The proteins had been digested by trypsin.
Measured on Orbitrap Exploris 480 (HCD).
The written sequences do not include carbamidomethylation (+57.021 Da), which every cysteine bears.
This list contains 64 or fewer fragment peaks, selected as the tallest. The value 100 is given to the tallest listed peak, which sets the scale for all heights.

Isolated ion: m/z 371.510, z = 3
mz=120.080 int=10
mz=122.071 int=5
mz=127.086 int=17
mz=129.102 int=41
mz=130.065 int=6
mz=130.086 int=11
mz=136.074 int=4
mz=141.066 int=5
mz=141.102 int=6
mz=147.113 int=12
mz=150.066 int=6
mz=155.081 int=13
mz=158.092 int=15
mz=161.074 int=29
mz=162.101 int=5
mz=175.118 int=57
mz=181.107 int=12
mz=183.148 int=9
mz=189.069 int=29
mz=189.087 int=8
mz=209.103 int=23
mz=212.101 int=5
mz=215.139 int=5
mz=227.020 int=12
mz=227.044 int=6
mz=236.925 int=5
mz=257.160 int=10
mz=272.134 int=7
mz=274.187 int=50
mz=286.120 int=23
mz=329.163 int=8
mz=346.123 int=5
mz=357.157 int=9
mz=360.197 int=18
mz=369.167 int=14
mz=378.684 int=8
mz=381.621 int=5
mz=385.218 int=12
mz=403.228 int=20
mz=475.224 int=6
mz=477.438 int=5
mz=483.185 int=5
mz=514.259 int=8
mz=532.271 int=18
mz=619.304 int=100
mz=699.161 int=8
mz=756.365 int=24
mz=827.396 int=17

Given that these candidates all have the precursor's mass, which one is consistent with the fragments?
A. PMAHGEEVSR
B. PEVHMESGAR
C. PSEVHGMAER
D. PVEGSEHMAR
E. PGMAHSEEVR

E; PGMAHSEEVR. In terms of matched b and y ions, the counts are 2 for A, 1 for B, 1 for C, 2 for D and 11 for E.

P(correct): 99%
Annotation: y1 (175.118); y2 (274.187); y3 (403.228); y4 (532.271); y5 (619.304); y6 (756.365); y6 2+ (378.684); y7 (827.396); b2 (155.081); b3 (286.120); b4 (357.157); y1-NH3 (158.092); y2-NH3 (257.160); y3-H2O (385.218); y4-H2O (514.259); a2 (127.086); a4 (329.163); internal-GM-CO (161.074); internal-AH-CO (181.107); internal-GM (189.069); internal-AH (209.103); internal-SEE (346.123); internal-HSEE (483.185)